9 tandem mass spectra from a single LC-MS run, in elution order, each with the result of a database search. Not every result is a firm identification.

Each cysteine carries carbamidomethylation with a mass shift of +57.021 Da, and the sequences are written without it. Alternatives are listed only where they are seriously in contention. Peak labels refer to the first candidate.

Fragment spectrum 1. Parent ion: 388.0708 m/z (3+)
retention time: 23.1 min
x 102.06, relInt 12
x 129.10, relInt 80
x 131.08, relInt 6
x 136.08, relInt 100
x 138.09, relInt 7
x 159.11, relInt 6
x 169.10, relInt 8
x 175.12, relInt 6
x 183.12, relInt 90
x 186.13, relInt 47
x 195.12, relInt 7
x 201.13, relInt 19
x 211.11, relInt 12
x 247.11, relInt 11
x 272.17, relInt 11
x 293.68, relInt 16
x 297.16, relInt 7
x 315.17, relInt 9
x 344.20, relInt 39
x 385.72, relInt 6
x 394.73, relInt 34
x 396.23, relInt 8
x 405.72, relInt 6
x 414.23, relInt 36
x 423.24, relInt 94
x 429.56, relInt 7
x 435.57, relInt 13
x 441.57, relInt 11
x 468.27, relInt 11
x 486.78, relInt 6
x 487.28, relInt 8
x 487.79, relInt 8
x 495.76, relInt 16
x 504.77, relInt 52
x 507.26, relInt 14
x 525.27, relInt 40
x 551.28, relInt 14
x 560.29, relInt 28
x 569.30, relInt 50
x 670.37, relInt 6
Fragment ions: -
Top candidate: unidentified
Observed mass: 1161.191 Da

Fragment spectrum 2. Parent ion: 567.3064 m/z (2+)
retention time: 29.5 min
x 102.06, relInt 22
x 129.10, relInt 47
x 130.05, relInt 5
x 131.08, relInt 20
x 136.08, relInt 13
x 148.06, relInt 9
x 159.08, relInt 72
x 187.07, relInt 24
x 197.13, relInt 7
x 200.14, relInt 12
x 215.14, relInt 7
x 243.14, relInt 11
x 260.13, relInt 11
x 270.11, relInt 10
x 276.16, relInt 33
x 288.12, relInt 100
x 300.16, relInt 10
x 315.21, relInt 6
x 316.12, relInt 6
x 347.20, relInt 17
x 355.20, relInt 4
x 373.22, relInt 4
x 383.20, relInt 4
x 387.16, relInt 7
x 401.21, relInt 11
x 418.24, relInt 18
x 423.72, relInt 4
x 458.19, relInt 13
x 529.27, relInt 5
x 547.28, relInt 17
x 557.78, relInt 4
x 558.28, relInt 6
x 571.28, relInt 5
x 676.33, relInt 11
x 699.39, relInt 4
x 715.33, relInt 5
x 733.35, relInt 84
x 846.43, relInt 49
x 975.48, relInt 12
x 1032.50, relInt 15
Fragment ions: -
Top candidate: none found
Observed mass: 1132.598 Da

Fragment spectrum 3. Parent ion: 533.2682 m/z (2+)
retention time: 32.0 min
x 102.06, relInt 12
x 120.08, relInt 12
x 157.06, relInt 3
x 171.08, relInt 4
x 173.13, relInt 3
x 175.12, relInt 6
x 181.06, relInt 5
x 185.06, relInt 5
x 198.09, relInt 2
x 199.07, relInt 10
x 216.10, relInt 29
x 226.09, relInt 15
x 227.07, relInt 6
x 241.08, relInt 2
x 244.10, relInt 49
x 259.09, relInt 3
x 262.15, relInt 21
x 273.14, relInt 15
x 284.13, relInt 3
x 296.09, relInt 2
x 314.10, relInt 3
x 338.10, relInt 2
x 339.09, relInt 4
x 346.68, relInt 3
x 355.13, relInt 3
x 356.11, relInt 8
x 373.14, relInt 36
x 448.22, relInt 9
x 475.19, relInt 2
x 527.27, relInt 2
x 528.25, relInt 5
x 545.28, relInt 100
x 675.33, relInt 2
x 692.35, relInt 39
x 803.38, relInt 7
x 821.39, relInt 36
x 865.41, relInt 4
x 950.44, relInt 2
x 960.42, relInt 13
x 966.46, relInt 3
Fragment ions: 865.41: y7+ | 966.46: y8+ | 173.13: a2+
Top candidate: VTEEEMTVK
Match probability: 0.45
Other contenders: VTYKDHM(ox)R (0.05); anything else (0.50)
More than one peptide fits the precursor and some of the fragments.
Observed mass: 1064.522 Da

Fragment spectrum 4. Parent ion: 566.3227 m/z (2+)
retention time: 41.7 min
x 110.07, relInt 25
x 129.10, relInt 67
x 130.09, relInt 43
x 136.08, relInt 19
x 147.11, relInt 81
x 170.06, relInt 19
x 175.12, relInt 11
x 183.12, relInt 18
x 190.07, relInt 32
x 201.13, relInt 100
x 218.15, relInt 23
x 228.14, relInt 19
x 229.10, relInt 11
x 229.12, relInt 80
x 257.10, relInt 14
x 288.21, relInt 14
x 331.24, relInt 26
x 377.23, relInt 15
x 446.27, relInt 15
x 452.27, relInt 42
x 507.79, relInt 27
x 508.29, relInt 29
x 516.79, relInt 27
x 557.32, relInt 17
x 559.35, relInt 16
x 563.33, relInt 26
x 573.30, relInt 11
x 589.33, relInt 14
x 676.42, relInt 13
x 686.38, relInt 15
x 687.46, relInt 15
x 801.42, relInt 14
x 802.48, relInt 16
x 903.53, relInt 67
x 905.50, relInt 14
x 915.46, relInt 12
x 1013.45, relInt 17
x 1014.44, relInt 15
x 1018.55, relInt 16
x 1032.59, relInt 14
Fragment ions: 147.11: y1+ | 129.10: y1-H2O+ | 130.09: y1-NH3+ | 563.33: y5+ | 228.14: b2+ | 1018.55: y9+ | 377.23: y3+
Top candidate: INNNISVMVK
Match probability: 0.85
Other contenders: anything else (0.15)
PTMs: none | Bond coverage: 5 of 9 | Observed mass: 1130.631 Da

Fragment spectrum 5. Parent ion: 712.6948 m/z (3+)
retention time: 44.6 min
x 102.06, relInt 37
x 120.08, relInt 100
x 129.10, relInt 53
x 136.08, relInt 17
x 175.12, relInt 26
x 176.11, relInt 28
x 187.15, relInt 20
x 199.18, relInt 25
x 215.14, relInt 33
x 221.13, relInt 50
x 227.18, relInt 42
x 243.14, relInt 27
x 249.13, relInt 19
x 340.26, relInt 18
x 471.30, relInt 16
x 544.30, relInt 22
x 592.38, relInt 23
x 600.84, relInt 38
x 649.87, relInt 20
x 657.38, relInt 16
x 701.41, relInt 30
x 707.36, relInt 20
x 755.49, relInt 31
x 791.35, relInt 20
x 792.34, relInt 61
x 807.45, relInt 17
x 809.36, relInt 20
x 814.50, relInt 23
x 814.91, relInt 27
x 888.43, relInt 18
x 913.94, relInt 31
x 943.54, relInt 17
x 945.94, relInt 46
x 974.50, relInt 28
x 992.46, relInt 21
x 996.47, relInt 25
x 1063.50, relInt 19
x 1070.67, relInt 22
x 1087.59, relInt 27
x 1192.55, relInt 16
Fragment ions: -
Top candidate: unknown
Observed mass: 2135.063 Da

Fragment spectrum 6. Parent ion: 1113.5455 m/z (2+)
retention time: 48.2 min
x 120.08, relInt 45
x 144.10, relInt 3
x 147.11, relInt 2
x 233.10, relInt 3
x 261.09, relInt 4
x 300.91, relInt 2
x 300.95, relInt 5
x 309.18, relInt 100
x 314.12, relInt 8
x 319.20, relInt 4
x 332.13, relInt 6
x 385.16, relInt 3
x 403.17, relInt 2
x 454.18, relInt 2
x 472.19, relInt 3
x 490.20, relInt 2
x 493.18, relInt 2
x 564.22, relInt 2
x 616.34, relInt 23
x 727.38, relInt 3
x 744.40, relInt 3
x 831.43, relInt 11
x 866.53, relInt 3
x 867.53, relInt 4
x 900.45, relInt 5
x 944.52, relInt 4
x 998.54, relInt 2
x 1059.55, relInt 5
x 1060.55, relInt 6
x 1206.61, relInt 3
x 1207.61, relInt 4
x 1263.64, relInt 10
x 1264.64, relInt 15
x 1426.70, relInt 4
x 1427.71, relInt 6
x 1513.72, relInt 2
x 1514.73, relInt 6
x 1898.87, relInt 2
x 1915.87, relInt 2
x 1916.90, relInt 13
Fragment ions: -
Top candidate: no reliable match
Observed mass: 2225.076 Da

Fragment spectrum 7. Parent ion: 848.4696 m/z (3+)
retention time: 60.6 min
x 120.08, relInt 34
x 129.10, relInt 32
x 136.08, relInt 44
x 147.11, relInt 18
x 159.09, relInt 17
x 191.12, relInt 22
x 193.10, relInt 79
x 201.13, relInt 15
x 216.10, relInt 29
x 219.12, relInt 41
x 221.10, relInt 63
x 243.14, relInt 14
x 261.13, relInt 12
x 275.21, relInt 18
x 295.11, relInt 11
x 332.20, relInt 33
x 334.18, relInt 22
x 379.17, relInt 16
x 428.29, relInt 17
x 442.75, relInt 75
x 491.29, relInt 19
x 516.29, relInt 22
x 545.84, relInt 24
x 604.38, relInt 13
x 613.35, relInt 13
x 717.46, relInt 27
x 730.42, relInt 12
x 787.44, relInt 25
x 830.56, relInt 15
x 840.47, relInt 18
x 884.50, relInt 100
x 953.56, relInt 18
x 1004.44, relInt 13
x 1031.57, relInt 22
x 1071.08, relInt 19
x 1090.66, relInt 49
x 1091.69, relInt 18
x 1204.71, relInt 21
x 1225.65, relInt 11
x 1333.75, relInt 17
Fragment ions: 136.08: Y immonium | 219.12: b2+ | 120.08: F immonium | 332.20: b3+ | 129.10: y1-H2O+ | 191.12: a2+ | 1071.08: y19++ | 840.47: y7+ | 953.56: y8+ | 147.11: y1+ | 613.35: y5+
Top candidate: AFIAPSKYVQGEGELLNLGYFVK
Match probability: 0.90
PTMs: none | Bond coverage: 7 of 22 | Observed mass: 2542.387 Da
Further peaks fit a co-eluting peptide: GYLSQYMVTDNDKMEAVLENPYILITDKK (4+), giving 221.10: b2+ | 275.21: y2+ | 334.18: b3+ | 491.29: y4+ | 604.38: y5+ | 717.46: y6+ | 1090.66: y9+ | 1204.71: y10+ | 1333.75: y11+

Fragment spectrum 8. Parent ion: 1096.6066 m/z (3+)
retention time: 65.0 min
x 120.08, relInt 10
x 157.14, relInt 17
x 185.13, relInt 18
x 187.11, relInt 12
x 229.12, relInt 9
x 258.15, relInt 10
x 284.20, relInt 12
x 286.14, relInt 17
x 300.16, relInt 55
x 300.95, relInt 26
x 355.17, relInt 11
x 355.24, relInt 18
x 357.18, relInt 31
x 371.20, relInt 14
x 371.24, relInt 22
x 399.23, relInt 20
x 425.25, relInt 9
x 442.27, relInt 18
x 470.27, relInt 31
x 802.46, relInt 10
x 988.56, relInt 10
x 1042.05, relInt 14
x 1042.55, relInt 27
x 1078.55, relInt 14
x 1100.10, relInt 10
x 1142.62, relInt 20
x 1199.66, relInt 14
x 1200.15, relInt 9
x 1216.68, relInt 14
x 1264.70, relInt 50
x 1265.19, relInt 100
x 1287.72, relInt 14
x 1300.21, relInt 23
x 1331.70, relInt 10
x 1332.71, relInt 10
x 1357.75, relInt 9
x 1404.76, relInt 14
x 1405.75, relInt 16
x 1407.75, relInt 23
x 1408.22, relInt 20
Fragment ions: -
Top candidate: none found
Observed mass: 3286.798 Da

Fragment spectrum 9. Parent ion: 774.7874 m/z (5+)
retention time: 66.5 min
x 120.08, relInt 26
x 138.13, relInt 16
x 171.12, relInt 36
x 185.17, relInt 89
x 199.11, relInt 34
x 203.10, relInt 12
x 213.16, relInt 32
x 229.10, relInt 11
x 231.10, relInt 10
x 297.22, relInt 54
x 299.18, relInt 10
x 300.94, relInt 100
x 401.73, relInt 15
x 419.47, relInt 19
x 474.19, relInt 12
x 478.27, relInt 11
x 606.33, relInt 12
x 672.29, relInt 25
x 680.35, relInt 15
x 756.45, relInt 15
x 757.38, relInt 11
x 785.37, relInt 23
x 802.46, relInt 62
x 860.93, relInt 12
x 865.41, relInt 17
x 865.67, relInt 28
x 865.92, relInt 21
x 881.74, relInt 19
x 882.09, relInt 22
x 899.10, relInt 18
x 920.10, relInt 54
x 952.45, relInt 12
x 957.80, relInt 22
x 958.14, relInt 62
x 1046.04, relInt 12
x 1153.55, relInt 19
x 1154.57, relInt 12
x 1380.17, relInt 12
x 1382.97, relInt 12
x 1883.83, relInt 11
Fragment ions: -
Top candidate: not identified
Observed mass: 3868.901 Da

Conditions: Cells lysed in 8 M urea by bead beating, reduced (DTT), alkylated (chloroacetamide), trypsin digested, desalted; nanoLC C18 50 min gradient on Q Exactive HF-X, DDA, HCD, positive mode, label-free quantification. Experimental condition: material: bacterial cells; medium: meat simulation medium; time: exponential growth phase. For digestion, trypsin was used. Fragmentation: HCD; instrument: Q Exactive HF-X.